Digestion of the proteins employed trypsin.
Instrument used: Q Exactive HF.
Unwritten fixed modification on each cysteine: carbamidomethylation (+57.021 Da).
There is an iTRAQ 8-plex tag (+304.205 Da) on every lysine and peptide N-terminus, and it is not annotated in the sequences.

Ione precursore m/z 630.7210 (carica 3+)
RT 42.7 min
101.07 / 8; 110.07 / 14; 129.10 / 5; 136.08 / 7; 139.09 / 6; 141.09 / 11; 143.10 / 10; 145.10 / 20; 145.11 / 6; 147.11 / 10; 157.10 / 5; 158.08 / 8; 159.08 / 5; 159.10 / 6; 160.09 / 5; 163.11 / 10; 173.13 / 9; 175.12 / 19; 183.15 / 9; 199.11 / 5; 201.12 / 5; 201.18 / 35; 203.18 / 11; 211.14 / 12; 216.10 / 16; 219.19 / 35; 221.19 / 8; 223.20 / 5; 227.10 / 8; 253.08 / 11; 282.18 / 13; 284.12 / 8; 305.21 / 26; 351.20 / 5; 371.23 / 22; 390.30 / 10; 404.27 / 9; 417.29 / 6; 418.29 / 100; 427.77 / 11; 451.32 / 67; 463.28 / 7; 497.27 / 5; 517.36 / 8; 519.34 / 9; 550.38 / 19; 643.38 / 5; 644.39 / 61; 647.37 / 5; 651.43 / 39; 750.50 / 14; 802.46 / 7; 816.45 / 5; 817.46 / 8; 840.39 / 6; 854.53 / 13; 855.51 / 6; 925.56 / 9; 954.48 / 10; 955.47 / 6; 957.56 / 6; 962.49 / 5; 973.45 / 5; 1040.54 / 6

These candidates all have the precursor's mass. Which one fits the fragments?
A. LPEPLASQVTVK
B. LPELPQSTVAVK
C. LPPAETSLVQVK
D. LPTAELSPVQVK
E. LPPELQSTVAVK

A - LPEPLASQVTVK. Match counts for b and y ions: 8 for A, 5 for B, 3 for C, 3 for D and 4 for E.

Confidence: firm, 99%
What each peak is:
- b1+, 418.29
- y1+, 451.32
- b3+, 644.39
- y3+, 651.43
- y2+, 550.38
- y4+, 750.50
- b5+, 854.53
- internal PLA, 282.18
- a1+, 390.30
- b6+, 925.56
- Q immonium, 101.07
- internal PLASQ, 497.27